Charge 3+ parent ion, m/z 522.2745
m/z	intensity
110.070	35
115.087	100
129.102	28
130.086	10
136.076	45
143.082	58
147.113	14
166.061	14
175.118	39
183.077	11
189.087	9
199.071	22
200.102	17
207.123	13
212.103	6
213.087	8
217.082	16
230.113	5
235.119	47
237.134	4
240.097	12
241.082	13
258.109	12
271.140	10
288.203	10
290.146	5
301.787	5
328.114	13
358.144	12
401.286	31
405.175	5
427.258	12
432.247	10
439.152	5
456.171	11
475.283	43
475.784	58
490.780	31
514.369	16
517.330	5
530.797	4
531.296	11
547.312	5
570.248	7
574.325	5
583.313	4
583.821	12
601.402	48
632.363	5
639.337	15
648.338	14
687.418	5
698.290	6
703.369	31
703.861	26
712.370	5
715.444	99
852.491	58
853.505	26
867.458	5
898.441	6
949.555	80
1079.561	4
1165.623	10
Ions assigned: H immonium at 110.070 | a2 at 115.087 | b2 at 143.082 | y1 at 175.118 | internal-ES-CO at 189.087 | internal-ES-H2O at 199.071 | internal-AQ at 200.102 | internal-PH-CO at 207.123 | internal-ES at 217.082 | internal-QE-CO at 230.113 | internal-PH at 235.119 | internal-QE-H2O at 240.097 | internal-QE at 258.109 | b3 at 271.140 | y2 at 288.203 | y3 at 401.286 | y8++ at 475.283 | y4 at 514.369 | y9-H2O++ at 530.797 | y9-NH3++ at 531.296 | y10++ at 583.313 | y5 at 601.402 | y6 at 715.444 | y7 at 852.491 | y8 at 949.555 | y10 at 1165.623
Assignment: AAQESEPHNSILIR - 99%
Elemental formula: C66H109N21O23; Backbone bonds with an ion: 11 of 13; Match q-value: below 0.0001; Precursor neutral mass: 1563.802 Da

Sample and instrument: The sample derives from Sordaria macrospora. Conditions of this sample: strain: R19027 (wild type); genotype: wild type; genome: PRJNA391581; material: mycelium; time: 7 days; medium: BMM liquid medium; method: trypsin digestion, pH 8. Enzymatic digestion was performed using trypsin.